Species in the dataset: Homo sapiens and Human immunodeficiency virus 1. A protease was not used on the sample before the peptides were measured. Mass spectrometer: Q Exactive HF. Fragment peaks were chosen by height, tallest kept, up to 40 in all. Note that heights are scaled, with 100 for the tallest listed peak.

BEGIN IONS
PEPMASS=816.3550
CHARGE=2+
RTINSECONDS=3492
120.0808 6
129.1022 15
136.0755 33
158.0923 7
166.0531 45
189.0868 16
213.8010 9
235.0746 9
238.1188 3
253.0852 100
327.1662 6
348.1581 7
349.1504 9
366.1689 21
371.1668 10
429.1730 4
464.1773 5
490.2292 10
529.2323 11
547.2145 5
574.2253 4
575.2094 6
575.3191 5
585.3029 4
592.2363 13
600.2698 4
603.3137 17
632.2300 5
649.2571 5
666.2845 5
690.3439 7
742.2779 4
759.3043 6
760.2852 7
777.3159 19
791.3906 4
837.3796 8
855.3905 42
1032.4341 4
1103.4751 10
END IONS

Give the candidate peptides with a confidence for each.
1) NAYDGAGQPSAAYLSM[Oxidation] (99%)

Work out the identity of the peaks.
136.0755 = imm. Y; 158.0923 = a2; 166.0531 = y1; 189.0868 = y2-CH4SO; 235.0746 = y2-H2O; 253.0852 = y2; 327.1662 = int. PSAA; 348.1581 = y3-H2O; 349.1504 = b3; 366.1689 = y3; 464.1773 = b4; 490.2292 = int. PSAAY; 529.2323 = y4; 574.2253 = b6-H2O; 575.2094 = b6-NH3; 592.2363 = b6; 600.2698 = y5; 603.3137 = int. PSAAYL; 632.2300 = b7-NH3; 649.2571 = b7; 759.3043 = b8-H2O; 760.2852 = b8-NH3; 777.3159 = b8; 791.3906 = y8-CH4SO; 837.3796 = y8-H2O; 855.3905 = y8; 1032.4341 = b11; 1103.4751 = b12

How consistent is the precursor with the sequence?
The mass error is +1.3 ppm, as the calculated m/z is 816.3539.

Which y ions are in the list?
y1, y2, y3, y4, y5 and y8.